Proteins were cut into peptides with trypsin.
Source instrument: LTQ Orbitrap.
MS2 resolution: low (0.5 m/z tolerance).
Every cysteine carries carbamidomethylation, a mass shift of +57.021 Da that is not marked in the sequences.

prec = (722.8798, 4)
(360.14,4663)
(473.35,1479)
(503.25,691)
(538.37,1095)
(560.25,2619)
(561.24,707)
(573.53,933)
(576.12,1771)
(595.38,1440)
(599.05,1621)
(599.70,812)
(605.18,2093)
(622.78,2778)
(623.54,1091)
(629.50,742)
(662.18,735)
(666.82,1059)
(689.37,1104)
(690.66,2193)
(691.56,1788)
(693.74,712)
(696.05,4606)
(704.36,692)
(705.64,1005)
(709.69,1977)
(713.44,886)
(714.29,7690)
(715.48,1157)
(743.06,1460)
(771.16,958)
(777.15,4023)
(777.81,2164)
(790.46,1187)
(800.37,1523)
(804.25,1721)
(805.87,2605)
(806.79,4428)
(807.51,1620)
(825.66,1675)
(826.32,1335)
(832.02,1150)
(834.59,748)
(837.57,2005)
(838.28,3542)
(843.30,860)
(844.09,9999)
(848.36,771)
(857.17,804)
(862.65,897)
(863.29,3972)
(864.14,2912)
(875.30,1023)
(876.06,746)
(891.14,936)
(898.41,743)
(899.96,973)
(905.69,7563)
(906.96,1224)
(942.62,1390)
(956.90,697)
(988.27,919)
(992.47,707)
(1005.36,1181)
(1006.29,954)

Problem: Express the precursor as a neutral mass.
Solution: (m/z − 1.00728) × 4 = 2887.490 Da.

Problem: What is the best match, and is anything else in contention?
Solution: ISKPTTTSKEIAQVGAISANSDESIGQR
Reliability: almost certain, 99%
Close rivals: none found

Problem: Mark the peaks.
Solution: 360.14 y(3); 473.35 y(4); 503.25 y(9)²⁺; 560.25 y(5); 561.24 y(5) isotope; 629.50 b(12)²⁺; 689.37 y(6); 696.05 b(21)³⁺; 743.06 b(14)²⁺; 777.15 b(23)³⁺; 804.25 y(7); 806.79 b(16)²⁺; 844.09 b(25)³⁺; 863.29 b(17)²⁺; 905.69 b(27)³⁺; 906.96 b(18)²⁺; 942.62 b(19)²⁺; 1005.36 y(9); 1006.29 y(9) isotope

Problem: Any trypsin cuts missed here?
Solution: Missed cleavages: 1; C-terminal to K9.

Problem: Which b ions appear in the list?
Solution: b12, b14, b16, b17, b18, b19, b21, b23, b25 and b27.

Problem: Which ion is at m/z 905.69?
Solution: The ion b(27)³⁺ gives the peak at m/z 905.69; it corresponds to the first 27 residues (ISKPTTTSKEIAQVGAISANSDESIGQ), charge 3+.

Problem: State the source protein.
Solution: Chaperonin GroEL (groL, A0A1C0XIF8, Ralstonia pickettii), residues 134 to 161; number of other genes with the same peptide: 2.